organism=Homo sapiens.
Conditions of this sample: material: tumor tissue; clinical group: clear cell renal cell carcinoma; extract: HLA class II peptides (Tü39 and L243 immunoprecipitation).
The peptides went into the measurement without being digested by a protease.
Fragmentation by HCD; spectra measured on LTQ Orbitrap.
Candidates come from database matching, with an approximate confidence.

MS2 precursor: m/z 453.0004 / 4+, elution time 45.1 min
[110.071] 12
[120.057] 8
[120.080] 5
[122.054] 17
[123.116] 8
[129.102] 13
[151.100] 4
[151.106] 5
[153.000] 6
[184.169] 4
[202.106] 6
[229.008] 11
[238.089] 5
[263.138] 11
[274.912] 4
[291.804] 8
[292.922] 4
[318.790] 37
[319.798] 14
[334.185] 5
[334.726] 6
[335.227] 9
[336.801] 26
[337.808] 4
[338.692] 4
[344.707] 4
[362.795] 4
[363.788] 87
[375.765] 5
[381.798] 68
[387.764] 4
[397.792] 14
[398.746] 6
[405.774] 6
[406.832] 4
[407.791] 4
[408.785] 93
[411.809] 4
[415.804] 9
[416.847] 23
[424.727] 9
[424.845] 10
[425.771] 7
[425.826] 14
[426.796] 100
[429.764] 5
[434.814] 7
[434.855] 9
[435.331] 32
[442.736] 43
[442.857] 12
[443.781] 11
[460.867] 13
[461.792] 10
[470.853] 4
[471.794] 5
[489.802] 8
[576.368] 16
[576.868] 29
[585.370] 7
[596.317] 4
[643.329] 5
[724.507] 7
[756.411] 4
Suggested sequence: SHRYVILKSEPVHPF
Confidence in the match: 90%
Next best: nothing close
Modified residues: none
Formula: C85H129N23O21
Calculated mass: 1807.9733 Da
Share of listed intensity explained: 4%
From protein: Prolow-density lipoprotein receptor-related protein 1 (LRP1, Q07954)
Location: 2409-2423
Organism: Homo sapiens
Measured neutral mass: 1807.972 Da
Order not shown by the fragments: S1-V5, L7-E10, P11-H13, P14-F15
Fragment assignments:
[110.071] 12 = immonium H
[120.057] 8 = unknown
[120.080] 5 = immonium F
[122.054] 17 = unknown
[123.116] 8 = unknown
[129.102] 13 = unknown
[151.100] 4 = unknown
[151.106] 5 = unknown
[153.000] 6 = unknown
[184.169] 4 = unknown
[202.106] 6 = unknown
[229.008] 11 = unknown
[238.089] 5 = unknown
[263.138] 11 = y2
[274.912] 4 = unknown
[291.804] 8 = unknown
[292.922] 4 = unknown
[318.790] 37 = unknown
[319.798] 14 = unknown
[334.185] 5 = unknown
[334.726] 6 = unknown
[335.227] 9 = unknown
[336.801] 26 = unknown
[337.808] 4 = unknown
[338.692] 4 = unknown
[344.707] 4 = unknown
[362.795] 4 = unknown
[363.788] 87 = unknown
[375.765] 5 = unknown
[381.798] 68 = unknown
[387.764] 4 = unknown
[397.792] 14 = unknown
[398.746] 6 = unknown
[405.774] 6 = unknown
[406.832] 4 = unknown
[407.791] 4 = unknown
[408.785] 93 = unknown
[411.809] 4 = unknown
[415.804] 9 = unknown
[416.847] 23 = unknown
[424.727] 9 = unknown
[424.845] 10 = unknown
[425.771] 7 = unknown
[425.826] 14 = unknown
[426.796] 100 = unknown
[429.764] 5 = unknown
[434.814] 7 = unknown
[434.855] 9 = unknown
[435.331] 32 = unknown
[442.736] 43 = unknown
[442.857] 12 = unknown
[443.781] 11 = unknown
[460.867] 13 = unknown
[461.792] 10 = unknown
[470.853] 4 = unknown
[471.794] 5 = unknown
[489.802] 8 = unknown
[576.368] 16 = unknown
[576.868] 29 = unknown
[585.370] 7 = unknown
[596.317] 4 = y5
[643.329] 5 = b5
[724.507] 7 = unknown
[756.411] 4 = b6